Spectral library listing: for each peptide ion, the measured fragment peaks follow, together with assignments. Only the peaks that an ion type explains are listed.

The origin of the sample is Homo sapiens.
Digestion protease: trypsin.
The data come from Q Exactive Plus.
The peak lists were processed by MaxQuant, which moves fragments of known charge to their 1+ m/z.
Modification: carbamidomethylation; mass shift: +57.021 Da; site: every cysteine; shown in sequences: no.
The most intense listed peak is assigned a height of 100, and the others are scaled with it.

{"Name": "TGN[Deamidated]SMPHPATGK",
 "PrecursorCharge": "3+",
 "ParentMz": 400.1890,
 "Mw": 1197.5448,
 "mz_array": [104.053, 110.072, 129.103, 130.087, 131.082, 147.113, 159.077, 186.124, 228.133, 260.088, 305.668, 463.235, 473.274, 492.180, 520.747, 549.257, 610.328, 707.383],
 "intensity_array": [14, 5, 54, 7, 18, 14, 20, 3, 4, 8, 5, 7, 44, 4, 3, 18, 3, 100],
 "label": ["M immonium", "H immonium", "y1-H2O", "y1-NH3", "a2", "y1", "b2", "y2-H2O", "y5-H2O²⁺", "internal GN[Deamidated]S", "y6²⁺", "y9²⁺", "y5", "b5", "y10²⁺", "y11²⁺", "y6", "y7"]}
Est. probability: 0.99